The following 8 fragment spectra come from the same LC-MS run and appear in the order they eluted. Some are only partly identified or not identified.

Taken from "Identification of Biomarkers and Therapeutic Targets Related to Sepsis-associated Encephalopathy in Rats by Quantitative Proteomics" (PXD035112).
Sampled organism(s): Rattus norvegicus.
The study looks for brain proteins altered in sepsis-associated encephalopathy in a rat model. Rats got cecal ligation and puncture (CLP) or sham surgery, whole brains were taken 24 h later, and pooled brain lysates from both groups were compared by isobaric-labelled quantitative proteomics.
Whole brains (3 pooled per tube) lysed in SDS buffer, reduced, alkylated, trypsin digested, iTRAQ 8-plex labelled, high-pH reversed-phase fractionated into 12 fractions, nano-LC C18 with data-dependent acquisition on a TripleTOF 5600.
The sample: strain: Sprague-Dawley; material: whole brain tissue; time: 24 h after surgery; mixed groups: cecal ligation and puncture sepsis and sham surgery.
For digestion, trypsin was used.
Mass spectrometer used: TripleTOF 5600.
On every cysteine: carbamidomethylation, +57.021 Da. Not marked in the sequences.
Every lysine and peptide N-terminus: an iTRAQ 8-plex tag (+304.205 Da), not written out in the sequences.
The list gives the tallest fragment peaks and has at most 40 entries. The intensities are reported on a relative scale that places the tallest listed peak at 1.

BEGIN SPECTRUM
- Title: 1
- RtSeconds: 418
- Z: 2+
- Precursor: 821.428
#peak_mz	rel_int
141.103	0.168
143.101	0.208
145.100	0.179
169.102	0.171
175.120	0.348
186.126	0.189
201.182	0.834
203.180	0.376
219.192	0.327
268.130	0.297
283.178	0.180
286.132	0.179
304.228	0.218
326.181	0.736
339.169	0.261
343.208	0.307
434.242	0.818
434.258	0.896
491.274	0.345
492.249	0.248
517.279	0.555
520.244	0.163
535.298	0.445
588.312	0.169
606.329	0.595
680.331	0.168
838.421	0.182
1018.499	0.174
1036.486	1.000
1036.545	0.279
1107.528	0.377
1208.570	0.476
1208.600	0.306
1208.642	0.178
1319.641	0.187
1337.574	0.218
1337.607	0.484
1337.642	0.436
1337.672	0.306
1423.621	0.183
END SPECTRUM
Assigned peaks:
175.120 y1
326.181 y3-NH3
343.208 y3
434.258 b1
517.279 y5
520.244 internal-PTSAY
535.298 b2
606.329 b3
680.331 y6
838.421 y8
1018.499 y10-H2O
1036.486 y10
1107.528 y11
1208.600 y12
Candidates, best first:
1) ETAPTSAYSSPAR (confidence 0.99)
Modified residues: only the fixed ones

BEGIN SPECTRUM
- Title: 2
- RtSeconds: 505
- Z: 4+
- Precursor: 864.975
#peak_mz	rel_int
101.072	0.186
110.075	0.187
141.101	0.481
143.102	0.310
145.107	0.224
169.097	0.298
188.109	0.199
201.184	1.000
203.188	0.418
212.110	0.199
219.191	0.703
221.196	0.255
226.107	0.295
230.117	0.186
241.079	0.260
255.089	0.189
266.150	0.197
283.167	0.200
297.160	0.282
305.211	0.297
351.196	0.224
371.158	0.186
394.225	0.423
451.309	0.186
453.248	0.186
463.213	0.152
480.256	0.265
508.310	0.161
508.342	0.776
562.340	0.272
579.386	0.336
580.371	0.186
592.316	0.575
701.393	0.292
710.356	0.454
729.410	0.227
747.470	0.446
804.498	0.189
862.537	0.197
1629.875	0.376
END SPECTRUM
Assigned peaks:
101.072 imm(Q)
266.150 internal-PPA
451.309 y1
508.342 y2
562.340 y3-NH3
579.386 y3
592.316 b3
701.393 b7-H2O++
747.470 y5
804.498 y6
1629.875 b9
Candidates, best first:
1) TEGHEEKPLPPAQSQTQEGGPAAGK (confidence 0.90)
Modified residues: only the fixed ones
Protein's organism: Rattus norvegicus

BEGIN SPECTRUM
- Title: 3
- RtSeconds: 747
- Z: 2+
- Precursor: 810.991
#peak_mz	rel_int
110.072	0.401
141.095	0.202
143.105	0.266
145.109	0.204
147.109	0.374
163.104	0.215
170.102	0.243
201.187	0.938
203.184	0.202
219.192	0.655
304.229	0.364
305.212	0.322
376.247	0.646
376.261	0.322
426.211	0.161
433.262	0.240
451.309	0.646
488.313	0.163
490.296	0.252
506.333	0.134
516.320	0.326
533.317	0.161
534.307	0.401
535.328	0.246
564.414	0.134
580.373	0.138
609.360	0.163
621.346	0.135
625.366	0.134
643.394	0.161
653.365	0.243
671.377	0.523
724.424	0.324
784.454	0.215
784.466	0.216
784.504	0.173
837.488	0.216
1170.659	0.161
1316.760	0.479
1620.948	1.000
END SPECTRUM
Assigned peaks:
110.072 imm(H)
305.212 whole tag
376.247 b1
506.333 a3
564.414 y2
653.365 b4-H2O
671.377 b4
724.424 y3
784.466 b5
1170.659 b8
Candidates, best first:
1) AGTHILCIK (confidence 0.99)
Modified residues: only the fixed ones
Protein's organism: Rattus norvegicus

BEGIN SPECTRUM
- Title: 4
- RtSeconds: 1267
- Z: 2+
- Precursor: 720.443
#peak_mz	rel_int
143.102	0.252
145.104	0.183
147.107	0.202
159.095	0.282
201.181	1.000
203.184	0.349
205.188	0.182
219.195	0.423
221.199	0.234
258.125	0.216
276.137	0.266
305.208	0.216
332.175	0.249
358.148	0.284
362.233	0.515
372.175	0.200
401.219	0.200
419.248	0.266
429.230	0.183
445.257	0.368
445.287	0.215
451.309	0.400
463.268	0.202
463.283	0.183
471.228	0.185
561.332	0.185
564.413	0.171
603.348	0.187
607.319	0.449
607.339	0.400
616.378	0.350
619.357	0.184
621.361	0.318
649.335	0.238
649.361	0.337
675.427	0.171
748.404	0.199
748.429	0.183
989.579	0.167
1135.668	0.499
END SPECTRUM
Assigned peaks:
362.233 b1
463.283 b2
621.361 a3
649.361 b3
675.427 y3-NH3
748.429 b4
989.579 b6
Candidates, best first:
1) GTWVQLK (confidence 0.95)
Modified residues: only the fixed ones

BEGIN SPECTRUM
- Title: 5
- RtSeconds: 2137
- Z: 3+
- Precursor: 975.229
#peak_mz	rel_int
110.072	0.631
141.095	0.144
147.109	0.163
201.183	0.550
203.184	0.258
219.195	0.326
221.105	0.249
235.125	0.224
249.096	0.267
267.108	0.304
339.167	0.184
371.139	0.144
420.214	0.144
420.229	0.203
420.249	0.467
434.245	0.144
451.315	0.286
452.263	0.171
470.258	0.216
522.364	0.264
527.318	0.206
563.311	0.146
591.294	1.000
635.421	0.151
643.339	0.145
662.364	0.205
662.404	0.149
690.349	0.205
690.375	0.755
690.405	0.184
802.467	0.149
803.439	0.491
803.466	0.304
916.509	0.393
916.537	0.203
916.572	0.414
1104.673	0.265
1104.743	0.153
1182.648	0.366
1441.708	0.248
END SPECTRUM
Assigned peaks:
110.072 imm(H)
451.315 y1
470.258 internal-PTASL
522.364 y2
563.311 a3
591.294 b3
690.375 b4
803.466 b5
916.537 b6
1104.673 y8
1182.648 b8
Candidates, best first:
1) DGNVLLHEMQIQHPTASLIAK (confidence 0.55)
2) DGNVLLHEMQIQHPTASIIAK (confidence 0.35)
I/L variants: identical fragment masses.

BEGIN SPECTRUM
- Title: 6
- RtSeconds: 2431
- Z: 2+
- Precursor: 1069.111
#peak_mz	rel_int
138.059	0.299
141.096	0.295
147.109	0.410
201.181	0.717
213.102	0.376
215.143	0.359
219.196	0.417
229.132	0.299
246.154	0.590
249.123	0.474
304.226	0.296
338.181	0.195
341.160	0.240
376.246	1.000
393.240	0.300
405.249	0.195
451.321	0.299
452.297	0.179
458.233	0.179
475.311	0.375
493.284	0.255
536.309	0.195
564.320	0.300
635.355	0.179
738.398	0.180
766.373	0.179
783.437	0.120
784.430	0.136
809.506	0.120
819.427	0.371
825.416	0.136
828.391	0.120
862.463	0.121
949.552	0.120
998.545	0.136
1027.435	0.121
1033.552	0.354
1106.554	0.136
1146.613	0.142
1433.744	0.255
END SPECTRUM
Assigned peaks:
246.154 y2
376.246 b1
475.311 b2
819.427 y7
1033.552 y9
1433.744 y13
Candidates, best first:
1) AVTQSAEITIPVTFEAR (confidence 0.90)
Modified residues: only the fixed ones
Protein's organism: Rattus norvegicus

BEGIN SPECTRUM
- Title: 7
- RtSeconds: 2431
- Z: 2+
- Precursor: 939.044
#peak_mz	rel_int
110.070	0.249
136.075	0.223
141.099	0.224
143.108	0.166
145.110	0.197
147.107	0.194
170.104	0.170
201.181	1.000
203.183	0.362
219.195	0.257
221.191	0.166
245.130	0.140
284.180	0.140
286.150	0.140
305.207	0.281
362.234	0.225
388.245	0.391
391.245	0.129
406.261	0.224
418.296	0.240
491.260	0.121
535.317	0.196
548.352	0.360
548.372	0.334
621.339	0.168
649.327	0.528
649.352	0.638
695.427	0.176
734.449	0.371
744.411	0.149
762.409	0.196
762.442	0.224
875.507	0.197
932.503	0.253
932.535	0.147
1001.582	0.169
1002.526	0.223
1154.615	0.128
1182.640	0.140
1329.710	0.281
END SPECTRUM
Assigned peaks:
136.075 imm(Y)
406.261 b1
548.372 y2
621.339 a3
649.352 b3
695.427 y3
744.411 b4-H2O
762.442 b4
875.507 b5
932.535 b6
1002.526 b7-NH3
1182.640 b8
1329.710 b9
Candidates, best first:
1) TENLLGSYFPK (confidence 0.99)
Modified residues: only the fixed ones
Protein's organism: Rattus norvegicus

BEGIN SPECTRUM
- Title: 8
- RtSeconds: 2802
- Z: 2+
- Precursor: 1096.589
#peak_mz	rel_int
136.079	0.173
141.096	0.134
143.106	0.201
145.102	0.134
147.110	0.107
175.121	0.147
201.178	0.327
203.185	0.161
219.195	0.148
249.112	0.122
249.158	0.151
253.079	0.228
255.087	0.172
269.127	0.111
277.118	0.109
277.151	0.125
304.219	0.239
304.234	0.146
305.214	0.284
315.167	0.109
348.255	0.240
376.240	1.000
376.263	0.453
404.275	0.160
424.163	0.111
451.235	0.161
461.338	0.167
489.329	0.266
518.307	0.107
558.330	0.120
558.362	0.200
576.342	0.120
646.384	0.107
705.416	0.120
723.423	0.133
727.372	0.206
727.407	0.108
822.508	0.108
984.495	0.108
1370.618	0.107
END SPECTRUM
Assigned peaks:
175.121 y1
305.214 whole tag
348.255 a1
451.235 y3
461.338 a2
489.329 b2
558.362 b3-H2O
705.416 b4-H2O
723.423 b4
727.372 y5
822.508 b5
984.495 y8
1370.618 y12
Candidates, best first:
1) AISFVGSNQAGEYIFER (confidence 0.90)
Modified residues: only the fixed ones
Protein's organism: Rattus norvegicus